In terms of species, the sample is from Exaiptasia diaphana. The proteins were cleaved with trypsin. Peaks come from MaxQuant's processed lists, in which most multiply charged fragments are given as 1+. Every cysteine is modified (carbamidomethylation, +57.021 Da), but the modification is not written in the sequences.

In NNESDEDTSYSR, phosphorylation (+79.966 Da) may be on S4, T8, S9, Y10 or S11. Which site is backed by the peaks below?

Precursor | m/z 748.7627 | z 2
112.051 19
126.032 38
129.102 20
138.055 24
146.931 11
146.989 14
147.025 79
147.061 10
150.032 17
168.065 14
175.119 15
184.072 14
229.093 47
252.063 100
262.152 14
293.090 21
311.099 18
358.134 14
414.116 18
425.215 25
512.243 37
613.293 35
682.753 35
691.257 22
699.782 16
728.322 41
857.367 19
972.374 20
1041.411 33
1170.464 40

Localized to S4: NNES(+79.97)DEDTSYSR. Fits S4, not T8: y5 at 613.293, y6 at 728.322 and y7 at 857.367. Placement on S4 fits y4 at 512.243, y5 at 613.293 and y6 at 728.322; placement on S9 does not. The assignment to S4 agrees with y4 at 512.243, y5 at 613.293 and y6 at 728.322, while the assignment to Y10 does not.

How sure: 0.99
Peak labels:
229.093: b2
728.322: y6
1170.464: y10-H3PO4
512.243: y4
613.293: y5
1041.411: y9-H3PO4
425.215: y3
857.367: y7
699.782: precursor-H3PO4²⁺
175.119: y1
358.134: b3
262.152: y2